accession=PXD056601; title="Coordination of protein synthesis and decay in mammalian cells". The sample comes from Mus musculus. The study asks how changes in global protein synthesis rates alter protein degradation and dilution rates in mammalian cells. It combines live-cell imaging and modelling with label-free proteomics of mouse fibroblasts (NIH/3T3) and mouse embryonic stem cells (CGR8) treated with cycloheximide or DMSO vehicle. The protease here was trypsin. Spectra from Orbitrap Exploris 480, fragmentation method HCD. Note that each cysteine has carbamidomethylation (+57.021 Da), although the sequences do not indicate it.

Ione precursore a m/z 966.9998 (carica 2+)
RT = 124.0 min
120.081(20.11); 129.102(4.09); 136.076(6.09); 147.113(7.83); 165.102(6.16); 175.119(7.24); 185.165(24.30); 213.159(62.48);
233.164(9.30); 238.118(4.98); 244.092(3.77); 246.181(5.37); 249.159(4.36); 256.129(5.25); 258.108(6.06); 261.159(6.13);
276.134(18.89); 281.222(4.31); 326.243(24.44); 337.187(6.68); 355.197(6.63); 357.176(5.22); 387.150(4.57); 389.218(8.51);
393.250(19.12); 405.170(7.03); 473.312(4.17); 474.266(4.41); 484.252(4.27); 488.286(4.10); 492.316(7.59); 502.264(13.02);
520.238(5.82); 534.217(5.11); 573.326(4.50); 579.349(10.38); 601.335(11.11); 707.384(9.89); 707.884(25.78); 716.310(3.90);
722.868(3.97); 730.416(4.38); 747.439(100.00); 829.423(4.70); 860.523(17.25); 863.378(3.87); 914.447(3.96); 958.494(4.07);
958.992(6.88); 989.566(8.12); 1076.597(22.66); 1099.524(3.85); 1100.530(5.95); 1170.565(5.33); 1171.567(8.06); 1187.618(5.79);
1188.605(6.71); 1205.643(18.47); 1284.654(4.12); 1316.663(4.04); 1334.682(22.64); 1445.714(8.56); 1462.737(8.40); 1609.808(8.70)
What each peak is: [(136.08, "Imm-Y"), (175.12, "y1+"), (249.16, "a2+"), (520.24, "b4+"), (573.33, "y4+"), (707.38, "y11++"), (958.49, "precursor-NH3++"), (958.99, "precursor-NH3++ M+1"), (1099.52, "y8-NH3+"), (1170.57, "y9-NH3+")]
Putative IDs:
- YLQDLLAWVEENQRR: toss-up, 60%